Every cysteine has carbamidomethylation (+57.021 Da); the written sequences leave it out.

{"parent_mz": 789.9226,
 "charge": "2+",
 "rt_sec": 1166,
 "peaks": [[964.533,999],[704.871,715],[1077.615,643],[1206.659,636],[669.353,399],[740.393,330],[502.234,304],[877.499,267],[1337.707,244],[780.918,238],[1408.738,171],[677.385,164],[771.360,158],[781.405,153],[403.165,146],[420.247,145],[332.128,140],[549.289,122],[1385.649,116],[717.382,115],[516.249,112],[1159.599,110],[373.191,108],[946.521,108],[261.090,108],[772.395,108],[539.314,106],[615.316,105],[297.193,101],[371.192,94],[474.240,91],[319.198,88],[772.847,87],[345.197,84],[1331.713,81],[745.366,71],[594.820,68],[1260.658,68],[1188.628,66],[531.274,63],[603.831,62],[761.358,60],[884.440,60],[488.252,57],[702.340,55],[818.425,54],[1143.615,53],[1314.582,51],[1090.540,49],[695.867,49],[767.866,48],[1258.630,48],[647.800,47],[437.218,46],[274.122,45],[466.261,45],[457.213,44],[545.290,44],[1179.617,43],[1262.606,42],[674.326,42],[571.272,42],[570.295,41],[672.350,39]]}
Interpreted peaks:
319.198 → y3
420.247 → y4
549.289 → y5
677.385 → y6
877.499 → y8
964.533 → y9
1077.615 → y10
539.314 → y10^2
1206.659 → y11
603.831 → y11^2
1337.707 → y12
669.353 → y12^2
1408.738 → y13
704.871 → y13^2
740.393 → y14^2
373.191 → b4
502.234 → b5
615.316 → b6
1159.599 → b11
1260.658 → b12
531.274 → y5-18
946.521 → y9-18
594.820 → y11-18^2
695.867 → y13-18^2
345.197 → a4
474.240 → a5
780.918 → prec-18^2
781.405 → prec-17^2
261.090 → internal ME
274.122 → internal AAM
332.128 → internal AME
403.165 → internal AAME
First choice: VAAMEISSLKETATK
Probability correct: 0.99
Next best: none close
PTMs: none; Calculated monoisotopic mass: 1577.8335 Da; Mass error: -1.8 ppm; Explained intensity: 77%; Bond coverage: 11 of 14; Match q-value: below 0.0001; Source protein: Kinetoplast-associated protein (MXAN_2297, Q1DA05); Position in protein: 276-290; Organism: Myxococcus xanthus; Residues whose order the peaks leave open: S8-L9, A13-K15

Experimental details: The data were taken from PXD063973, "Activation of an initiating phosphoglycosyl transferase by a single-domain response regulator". The sample material stems from Myxococcus xanthus DK 1622. Recorded for this sample: strain: DK1622 background; material: cells. Proteins were digested with trypsin. The spectra come from Orbitrap Exploris 480, and fragmentation was by HCD.